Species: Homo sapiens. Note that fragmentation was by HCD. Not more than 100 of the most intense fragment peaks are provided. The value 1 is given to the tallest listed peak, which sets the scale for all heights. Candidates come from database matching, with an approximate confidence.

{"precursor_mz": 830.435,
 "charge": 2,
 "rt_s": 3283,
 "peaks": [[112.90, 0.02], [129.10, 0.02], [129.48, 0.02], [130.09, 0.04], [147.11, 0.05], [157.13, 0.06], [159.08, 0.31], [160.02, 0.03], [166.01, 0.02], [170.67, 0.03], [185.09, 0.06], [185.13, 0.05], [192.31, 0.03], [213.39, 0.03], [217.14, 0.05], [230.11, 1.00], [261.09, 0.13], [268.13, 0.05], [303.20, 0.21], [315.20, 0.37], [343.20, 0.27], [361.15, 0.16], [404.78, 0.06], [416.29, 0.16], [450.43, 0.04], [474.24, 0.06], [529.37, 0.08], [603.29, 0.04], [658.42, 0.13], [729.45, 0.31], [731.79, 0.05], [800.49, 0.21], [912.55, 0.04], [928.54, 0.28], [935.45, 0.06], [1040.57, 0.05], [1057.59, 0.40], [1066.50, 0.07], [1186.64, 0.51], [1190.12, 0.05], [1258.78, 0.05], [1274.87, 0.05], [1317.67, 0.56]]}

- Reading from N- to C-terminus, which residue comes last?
  Lysine (K).

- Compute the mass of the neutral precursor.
  Neutral mass = 2 × (m/z − 1.00728) = 1658.855 Da.

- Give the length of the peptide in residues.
  Peptide length = 16 residues.

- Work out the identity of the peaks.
  y1 +K (147.11), y3 +GV (303.20), y4 +L (416.29), y5 +L (529.37), y6 +E (658.42), y7 +A (729.45), y8 +A (800.49), y9 +Q (928.54), y10 +E (1057.59), y11 +E (1186.64), y12 +M (1317.67), b2 +TG (159.08), b3 +A (230.11), b4 +I (343.20), b5 +M (474.24), b6 +E (603.29), y1-H2O (129.10), y1-NH3 (130.09), y10-NH3 (1040.57), a4 (315.20), int AI-CO (157.13), int AI (185.13), int ME (261.09)

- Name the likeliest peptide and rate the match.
  TGAIMEEQAAELLGVK
P(correct): 99%